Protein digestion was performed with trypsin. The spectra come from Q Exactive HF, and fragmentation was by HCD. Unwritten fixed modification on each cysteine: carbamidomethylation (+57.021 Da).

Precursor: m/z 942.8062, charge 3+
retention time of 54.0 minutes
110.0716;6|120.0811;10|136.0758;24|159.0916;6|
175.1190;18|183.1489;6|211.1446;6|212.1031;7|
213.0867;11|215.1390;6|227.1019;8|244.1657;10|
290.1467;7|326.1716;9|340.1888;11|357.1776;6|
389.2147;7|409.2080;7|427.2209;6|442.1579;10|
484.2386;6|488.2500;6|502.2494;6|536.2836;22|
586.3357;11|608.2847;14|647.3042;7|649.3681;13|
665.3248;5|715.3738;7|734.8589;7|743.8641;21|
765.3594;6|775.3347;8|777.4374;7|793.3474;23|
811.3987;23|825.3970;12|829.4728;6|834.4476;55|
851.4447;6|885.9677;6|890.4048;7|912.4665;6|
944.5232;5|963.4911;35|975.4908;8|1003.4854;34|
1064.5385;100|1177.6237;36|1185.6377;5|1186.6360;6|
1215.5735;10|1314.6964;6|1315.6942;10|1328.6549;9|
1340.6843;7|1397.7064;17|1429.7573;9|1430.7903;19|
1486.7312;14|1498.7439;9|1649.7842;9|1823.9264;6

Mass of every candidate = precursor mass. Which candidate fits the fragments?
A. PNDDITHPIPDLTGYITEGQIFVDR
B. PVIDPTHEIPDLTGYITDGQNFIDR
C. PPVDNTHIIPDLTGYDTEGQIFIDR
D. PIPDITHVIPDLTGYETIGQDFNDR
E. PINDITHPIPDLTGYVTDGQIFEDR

A, i.e. PNDDITHPIPDLTGYITEGQIFVDR. A count of matched b and y ions gives 27 for A, 2 for B, 3 for C, 3 for D and 3 for E.

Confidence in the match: 0.99
Fragment ions:
110.0716	Imm-H
120.0811	Imm-F
136.0758	Imm-Y
175.1190	y1
183.1489	internal PI-CO
211.1446	internal PI
212.1031	b2
213.0867	internal PD
215.1390	internal IT
290.1467	y2
326.1716	internal IPD
389.2147	y3
427.2209	internal PDLT
442.1579	b4
484.2386	internal PDLTG
502.2494	b9^2
536.2836	y4
608.2847	b11^2
647.3042	internal PDLTGY
649.3681	y5
734.8589	b14-H2O^2
743.8641	b14^2
765.3594	a7
775.3347	b7-H2O
793.3474	b7
825.3970	b15^2
834.4476	y7
890.4048	b8
912.4665	y16^2
963.4911	y8
975.4908	a9
1003.4854	b9
1064.5385	y9
1177.6237	y10
1215.5735	b11
1328.6549	b12
1340.6843	y11
1397.7064	y12
1486.7312	b14
1498.7439	y13
1649.7842	b15
1823.9264	y16